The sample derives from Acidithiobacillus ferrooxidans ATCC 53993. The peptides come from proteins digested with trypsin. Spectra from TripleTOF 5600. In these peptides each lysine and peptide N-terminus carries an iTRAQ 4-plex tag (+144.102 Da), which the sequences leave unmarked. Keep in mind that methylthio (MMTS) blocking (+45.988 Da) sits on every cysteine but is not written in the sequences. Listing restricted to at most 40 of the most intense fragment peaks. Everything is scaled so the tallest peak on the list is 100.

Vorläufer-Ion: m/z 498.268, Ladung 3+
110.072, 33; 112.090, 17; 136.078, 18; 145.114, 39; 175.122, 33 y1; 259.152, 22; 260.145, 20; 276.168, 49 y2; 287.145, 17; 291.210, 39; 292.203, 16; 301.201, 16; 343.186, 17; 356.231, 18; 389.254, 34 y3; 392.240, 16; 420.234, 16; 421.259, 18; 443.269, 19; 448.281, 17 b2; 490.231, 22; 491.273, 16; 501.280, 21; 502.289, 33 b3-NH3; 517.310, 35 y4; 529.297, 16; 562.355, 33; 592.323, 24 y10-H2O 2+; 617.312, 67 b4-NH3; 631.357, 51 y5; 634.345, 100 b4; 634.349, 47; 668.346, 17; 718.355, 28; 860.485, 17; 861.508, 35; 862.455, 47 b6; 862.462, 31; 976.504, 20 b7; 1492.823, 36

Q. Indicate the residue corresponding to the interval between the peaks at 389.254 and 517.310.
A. The match is glutamine (Q): gap 128.056, residue mass 128.059.

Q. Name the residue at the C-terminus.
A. R = arginine.

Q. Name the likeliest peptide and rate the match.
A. FRADLDNQITR
Match probability: 99%

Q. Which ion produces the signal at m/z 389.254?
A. m/z 389.254: y3, the last 3 residues (ITR), charge 1+.